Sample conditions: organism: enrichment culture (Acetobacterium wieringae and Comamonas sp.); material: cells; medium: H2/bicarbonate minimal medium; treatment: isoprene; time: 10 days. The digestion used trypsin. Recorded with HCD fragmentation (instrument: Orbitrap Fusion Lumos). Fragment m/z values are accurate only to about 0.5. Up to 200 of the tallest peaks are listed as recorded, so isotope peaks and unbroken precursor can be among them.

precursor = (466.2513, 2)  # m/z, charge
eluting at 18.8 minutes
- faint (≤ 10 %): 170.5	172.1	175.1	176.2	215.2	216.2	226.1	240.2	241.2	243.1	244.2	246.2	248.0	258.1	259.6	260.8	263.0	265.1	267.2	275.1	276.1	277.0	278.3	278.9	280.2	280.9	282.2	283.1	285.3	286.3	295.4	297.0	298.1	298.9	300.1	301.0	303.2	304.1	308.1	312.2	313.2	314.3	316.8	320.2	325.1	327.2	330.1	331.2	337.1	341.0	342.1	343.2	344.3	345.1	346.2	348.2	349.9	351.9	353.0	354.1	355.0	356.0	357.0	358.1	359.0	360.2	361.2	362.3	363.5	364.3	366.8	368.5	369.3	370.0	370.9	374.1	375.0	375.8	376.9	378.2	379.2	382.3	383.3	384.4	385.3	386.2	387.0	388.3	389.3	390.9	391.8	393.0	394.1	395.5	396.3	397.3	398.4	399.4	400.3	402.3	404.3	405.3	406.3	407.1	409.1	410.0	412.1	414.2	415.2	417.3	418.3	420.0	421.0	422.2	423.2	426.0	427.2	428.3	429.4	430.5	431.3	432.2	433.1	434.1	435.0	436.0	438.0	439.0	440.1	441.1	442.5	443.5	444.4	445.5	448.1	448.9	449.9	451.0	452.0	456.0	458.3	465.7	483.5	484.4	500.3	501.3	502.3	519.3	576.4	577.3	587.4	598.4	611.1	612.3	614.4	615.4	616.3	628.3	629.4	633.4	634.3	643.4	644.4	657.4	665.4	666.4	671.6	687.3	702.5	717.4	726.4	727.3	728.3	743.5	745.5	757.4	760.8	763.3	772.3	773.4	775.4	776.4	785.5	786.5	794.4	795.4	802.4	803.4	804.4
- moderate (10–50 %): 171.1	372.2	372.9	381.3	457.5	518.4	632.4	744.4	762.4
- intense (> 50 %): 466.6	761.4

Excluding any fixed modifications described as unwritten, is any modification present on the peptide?
No modifications to list.

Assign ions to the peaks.
175.1 (y1), 303.2 (y2), 431.3 (y3), 518.4 (y4), 632.4 (y5), 316.8 (y5^2), 761.4 (y6), 381.3 (y6^2), 438.0 (y7^2), 171.1 (b2), 615.4 (y5-NH3), 743.5 (y6-H2O), 744.4 (y6-NH3), 372.2 (y6-H2O^2), 457.5 (prec-H2O^2), 432.2 (y3 isotope), 519.3 (y4 isotope), 616.3 (y5-NH3 isotope), 633.4 (y5 isotope), 745.5 (y6-NH3 isotope), 762.4 (y6 isotope)

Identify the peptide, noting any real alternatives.
  GIENSQKR	99%

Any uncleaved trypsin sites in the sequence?
1 missed: after K7.

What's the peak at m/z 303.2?
Peak m/z 303.2 -> y2: the last 2 residues (KR), charge 1+.

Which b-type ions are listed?
b2.

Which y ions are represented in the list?
y1, y2, y3, y4, y5, y6 and y7.